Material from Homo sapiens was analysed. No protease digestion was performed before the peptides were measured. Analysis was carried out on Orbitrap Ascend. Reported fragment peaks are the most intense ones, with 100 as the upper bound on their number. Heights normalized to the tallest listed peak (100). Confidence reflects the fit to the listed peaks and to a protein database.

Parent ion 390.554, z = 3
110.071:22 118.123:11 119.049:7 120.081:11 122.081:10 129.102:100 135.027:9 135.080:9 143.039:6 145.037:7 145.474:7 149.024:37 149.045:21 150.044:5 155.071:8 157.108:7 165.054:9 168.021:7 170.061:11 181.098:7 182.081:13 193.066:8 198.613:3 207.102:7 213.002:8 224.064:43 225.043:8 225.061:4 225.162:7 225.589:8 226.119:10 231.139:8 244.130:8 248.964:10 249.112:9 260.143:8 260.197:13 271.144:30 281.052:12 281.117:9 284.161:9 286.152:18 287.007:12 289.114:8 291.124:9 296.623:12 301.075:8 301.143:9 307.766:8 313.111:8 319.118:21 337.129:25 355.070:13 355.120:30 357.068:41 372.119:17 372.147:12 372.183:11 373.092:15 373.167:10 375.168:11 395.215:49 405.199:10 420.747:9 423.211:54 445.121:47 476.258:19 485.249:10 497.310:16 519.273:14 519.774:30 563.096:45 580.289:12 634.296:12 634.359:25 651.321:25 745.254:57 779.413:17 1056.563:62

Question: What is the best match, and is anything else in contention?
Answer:
1. REHIDKMKI	0.99

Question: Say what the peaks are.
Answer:
110.071: Imm-H
260.197: y2+
286.152: b2+
375.168: DKM internal
395.215: a3+
405.199: b3-H2O+
423.211: b3+
519.273: b4-NH3+
519.774: b8++
634.296: b5-NH3+
634.359: y5+
651.321: b5+
779.413: b6+